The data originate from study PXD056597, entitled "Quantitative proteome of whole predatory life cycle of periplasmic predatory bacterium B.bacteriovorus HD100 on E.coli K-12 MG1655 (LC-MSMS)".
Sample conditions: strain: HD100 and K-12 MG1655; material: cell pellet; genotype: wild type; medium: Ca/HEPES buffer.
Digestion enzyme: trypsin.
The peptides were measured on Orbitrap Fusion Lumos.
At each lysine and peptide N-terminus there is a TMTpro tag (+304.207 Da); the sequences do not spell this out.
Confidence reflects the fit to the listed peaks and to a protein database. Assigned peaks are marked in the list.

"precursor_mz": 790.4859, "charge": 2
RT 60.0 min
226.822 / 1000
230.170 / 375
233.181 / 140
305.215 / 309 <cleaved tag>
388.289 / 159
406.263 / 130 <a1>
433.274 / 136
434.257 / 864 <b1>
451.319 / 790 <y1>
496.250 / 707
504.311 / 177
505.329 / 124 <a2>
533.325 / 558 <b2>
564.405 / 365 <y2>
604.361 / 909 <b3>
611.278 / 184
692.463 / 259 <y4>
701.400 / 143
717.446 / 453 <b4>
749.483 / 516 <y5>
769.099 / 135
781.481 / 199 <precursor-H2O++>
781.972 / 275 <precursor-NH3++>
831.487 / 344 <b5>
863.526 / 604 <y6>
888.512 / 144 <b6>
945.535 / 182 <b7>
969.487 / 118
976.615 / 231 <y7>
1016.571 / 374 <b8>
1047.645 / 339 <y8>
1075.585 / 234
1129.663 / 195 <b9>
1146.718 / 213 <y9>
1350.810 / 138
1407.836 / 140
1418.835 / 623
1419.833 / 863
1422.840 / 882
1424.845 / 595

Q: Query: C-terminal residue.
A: Lysine, symbol K.

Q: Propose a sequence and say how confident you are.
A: EVAINGGALK
Confidence in the match: firm